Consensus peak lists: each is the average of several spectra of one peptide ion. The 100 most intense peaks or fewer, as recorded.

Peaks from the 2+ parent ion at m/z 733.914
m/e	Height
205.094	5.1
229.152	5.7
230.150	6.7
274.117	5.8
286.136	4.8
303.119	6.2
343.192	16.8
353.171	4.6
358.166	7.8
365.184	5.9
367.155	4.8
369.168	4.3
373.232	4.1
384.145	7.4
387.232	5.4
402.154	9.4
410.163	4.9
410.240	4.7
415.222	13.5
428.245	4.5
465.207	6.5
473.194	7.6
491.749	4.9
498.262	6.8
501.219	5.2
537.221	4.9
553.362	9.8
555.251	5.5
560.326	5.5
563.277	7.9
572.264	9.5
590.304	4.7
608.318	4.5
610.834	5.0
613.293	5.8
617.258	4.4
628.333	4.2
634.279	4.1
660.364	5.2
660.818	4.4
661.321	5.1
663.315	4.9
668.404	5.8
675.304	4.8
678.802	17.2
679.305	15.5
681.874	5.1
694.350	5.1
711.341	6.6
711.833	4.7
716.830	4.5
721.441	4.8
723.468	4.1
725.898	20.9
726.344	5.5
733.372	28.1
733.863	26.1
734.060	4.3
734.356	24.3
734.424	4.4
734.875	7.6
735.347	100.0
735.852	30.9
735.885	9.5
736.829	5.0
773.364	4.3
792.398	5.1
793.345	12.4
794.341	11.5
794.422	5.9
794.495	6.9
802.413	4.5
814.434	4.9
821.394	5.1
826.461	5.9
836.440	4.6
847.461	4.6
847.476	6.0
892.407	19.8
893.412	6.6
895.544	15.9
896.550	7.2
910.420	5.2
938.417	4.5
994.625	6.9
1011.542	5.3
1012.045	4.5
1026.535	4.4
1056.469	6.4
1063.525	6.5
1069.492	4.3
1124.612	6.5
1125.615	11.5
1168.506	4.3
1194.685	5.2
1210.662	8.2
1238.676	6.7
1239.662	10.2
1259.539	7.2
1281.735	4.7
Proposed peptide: NASEAVTKPLINPL (confidence 0.99)
Chemical formula: C65H111N17O21
Assigned peaks: y2 at 229.152; y3 at 343.192; b4-H2O at 384.145; b4 at 402.154; b5 at 473.194; b6-NH3 at 555.251; b6 at 572.264; b12-H2O++ at 610.834; y7 at 794.495; y8 at 895.544; y8 isotope at 896.550; y9 at 994.625; b10 at 1011.542; b11 at 1124.612; y11 at 1194.685; a12 at 1210.662; b12 at 1238.676; b12 isotope at 1239.662; y12 at 1281.735

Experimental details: The biological source of the sample is Zea mays. Fragmentation: CID.